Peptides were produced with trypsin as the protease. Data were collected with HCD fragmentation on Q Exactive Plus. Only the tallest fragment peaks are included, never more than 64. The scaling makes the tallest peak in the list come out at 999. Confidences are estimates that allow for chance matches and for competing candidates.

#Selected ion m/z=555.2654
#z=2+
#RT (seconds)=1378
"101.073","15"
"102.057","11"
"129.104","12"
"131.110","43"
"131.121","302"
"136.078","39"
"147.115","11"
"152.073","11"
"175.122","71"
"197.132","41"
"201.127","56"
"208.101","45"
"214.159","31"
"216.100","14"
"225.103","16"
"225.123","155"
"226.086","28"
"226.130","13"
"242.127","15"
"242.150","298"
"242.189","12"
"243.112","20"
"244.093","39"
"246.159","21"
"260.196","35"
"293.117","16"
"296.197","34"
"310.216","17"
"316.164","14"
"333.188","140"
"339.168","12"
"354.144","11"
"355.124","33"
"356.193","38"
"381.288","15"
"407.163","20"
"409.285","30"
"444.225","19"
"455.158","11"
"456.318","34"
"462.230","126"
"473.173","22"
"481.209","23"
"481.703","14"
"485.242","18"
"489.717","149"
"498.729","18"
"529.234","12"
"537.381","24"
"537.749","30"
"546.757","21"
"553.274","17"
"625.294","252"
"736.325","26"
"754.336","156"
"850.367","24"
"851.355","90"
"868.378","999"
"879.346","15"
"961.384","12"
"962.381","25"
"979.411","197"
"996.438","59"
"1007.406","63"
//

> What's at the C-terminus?
The residue is arginine (R).

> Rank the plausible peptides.
#1 LQNEYESAR (confident)

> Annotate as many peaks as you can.
y(3)+ +SAR (333.19) | y(4)+ +E (462.23) | y(5)+ +Y (625.29) | y(6)+ +E (754.34) | y(7)+ +N (868.38) | y(8)+ +Q (996.44) | b(2)+ +LQ (242.15) | b(3)+ +N (356.19) | y(3)-NH3+ (316.16) | y(6)-H2O+ (736.33) | y(7)-H2O+ (850.37) | y(7)-NH3+ (851.36) | y(8)-NH3+ (979.41) | y(8)-H2O++ (489.72) | b(2)-NH3+ (225.12) | b(3)-NH3+ (339.17) | p-NH3++ (546.76) | internal NE (244.09)

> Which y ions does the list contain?
y3, y4, y5, y6, y7 and y8.

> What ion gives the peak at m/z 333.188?
Assignment for m/z 333.188: y(3)+, i.e. the last 3 residues (SAR), charge 1+.

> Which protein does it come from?
NAD(P)-binding domain-containing protein (AXG93_1712s1040, A0A176W156), residues 492 to 500; it is shared, with other genes numbering 1.